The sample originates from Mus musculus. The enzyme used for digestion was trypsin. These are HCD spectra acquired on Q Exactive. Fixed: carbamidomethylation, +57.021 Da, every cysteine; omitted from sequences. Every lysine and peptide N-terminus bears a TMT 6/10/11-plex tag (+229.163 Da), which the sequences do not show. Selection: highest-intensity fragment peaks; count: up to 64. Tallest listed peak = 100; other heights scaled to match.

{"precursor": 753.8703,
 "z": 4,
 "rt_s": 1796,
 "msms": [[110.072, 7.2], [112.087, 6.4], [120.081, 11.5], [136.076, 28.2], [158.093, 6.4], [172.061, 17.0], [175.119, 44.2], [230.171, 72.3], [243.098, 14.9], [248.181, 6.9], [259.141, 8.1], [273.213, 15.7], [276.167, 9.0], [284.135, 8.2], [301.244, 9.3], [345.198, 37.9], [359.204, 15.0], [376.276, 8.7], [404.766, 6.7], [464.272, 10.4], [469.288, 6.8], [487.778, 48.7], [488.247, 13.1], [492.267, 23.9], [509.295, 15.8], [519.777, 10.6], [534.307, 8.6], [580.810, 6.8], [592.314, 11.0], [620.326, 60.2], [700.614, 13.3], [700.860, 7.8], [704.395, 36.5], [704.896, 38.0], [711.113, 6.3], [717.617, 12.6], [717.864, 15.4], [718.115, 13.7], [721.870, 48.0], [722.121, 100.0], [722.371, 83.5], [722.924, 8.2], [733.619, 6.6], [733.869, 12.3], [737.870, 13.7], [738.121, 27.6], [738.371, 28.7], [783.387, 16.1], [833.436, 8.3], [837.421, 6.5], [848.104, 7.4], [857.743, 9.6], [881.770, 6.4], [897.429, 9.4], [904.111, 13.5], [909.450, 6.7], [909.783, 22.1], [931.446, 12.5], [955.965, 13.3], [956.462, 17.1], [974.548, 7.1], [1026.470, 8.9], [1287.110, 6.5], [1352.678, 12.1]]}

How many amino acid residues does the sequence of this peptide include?
Number of residues: 18.

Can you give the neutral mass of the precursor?
Neutral mass: 3011.452 Da; formula: (m/z − 1.00728) × 4.

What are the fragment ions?
175.119 is y1 +R, 276.167 is y2 +T, 519.777 is y6^2, 345.198 is b1 +D, 492.267 is b2 +F, 620.326 is b3 +Q, 783.387 is b4 +Y, 897.429 is b5 +N, 1026.470 is b6 +E, 158.093 is y1-17, 259.141 is y2-17, 359.204 is y3-64, 488.247 is y4-64, 974.548 is y6-64, 487.778 is y6-64^2, 1287.110 is b15-17^2, 464.272 is a2, 737.870 is p-64^4, 112.087 is R-17 immonium, 120.081 is F immonium, 136.076 is Y immonium, 230.171 is tag ion, 738.121 is p-64^4+i, 738.371 is p-64^4+2i

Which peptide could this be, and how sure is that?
{"DFQYNEEEM[Oxidation]KADKEEM[Oxidation]TR": "99%"}

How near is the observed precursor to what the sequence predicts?
m/z calculated: 753.8688. Resulting error: +2.0 ppm.